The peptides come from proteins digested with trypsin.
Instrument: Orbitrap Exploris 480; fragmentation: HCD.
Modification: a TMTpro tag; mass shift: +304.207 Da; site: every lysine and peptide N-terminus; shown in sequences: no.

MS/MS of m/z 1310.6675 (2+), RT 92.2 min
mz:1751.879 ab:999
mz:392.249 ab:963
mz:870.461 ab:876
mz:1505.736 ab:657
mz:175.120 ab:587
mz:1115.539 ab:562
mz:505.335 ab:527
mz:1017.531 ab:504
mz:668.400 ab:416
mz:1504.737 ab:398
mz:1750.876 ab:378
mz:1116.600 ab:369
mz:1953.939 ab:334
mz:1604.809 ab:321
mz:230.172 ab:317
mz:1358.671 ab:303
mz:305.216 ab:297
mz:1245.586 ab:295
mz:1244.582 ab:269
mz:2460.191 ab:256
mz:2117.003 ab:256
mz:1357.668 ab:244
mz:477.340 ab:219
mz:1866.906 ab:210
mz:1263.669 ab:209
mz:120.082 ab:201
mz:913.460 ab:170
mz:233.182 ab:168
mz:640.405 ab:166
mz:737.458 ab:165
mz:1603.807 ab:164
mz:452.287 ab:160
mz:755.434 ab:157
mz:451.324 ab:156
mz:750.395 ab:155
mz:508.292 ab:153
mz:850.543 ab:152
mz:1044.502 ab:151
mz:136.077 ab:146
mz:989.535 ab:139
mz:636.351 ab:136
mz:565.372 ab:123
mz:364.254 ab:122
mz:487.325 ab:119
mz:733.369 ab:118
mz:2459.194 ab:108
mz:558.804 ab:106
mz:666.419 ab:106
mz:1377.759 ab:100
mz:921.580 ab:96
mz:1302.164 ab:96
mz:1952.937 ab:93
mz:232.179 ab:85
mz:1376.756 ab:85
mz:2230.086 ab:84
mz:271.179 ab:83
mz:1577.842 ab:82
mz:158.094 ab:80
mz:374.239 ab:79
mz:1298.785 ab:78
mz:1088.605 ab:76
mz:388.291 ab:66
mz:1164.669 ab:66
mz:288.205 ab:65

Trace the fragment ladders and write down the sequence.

A precursor at m/z 1310.6675 with charge 2+ means a neutral mass of 2619.320 Da.

Take water plus a proton (19.018) as the start and read the y series from the C-terminus:
y1 175.120: +156.102 = R
y2 288.205: +113.085 = L/I
y4 508.292: +220.087 = perhaps G + Y (order unknown)
y5 636.351: +128.059 = Q
y6 750.395: +114.044 = N
y7 913.460: +163.065 = Y
y8 1044.502: +131.042 = M
y9 1115.539: +71.037 = A
y10 1244.582: +129.043 = E
y11 1357.668: +113.086 = L/I
y12 1504.737: +147.069 = F
y13 1603.807: +99.070 = V
y14 1750.876: +147.069 = F
y16 1952.937: +202.061 = perhaps A + M, or C + V, or D + S (order unknown)
From: last y ion; to: whole peptide (MH+); difference: 667.39 = an unread stretch

b ladder, starting at 1.007 for a proton, read from the N-terminus:
b1 392.249: +391.242 = S with the terminal +304.21
b2 505.335: +113.086 = L/I
b3 668.400: +163.065 = Y
b4 755.434: +87.034 = S
b5 870.461: +115.027 = D
b6 1017.531: +147.070 = F
b7 1116.600: +99.069 = V
b8 1263.669: +147.069 = F
b9 1376.756: +113.087 = L/I

What the steps support is SLYSDFVFLEAMYNQ[gap 220.087]LR; they leave the rest open. Any L could be I.

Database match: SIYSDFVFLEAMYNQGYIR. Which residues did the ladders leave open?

Gap 220.087 -> GY (220.085)
Peptide mass: 2619.300 Da (calculated).

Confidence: very high, 99%
Fragment matches: 175.12 -> y1 | 288.21 -> y2 | 508.29 -> y4 | 636.35 -> y5 | 750.40 -> y6 | 913.46 -> y7 | 1044.50 -> y8 | 1115.54 -> y9 | 1244.58 -> y10 | 1357.67 -> y11 | 1504.74 -> y12 | 1603.81 -> y13 | 1750.88 -> y14 | 1952.94 -> y16 | 392.25 -> b1 | 505.34 -> b2 | 668.40 -> b3 | 755.43 -> b4 | 870.46 -> b5 | 1017.53 -> b6 | 1116.60 -> b7 | 1263.67 -> b8 | 1376.76 -> b9 | 158.09 -> y1-NH3 | 271.18 -> y2-NH3 | 733.37 -> y6-NH3 | 487.33 -> b2-H2O | 364.25 -> a1 | 477.34 -> a2 | 640.41 -> a3 | 989.54 -> a6 | 1088.61 -> a7 | 1302.16 -> parent-NH3++ | 120.08 -> imm F | 136.08 -> imm Y | 305.22 -> tag ion | 1245.59 -> y10 isotope | 1358.67 -> y11 isotope | 1377.76 -> b9 isotope | 1505.74 -> y12 isotope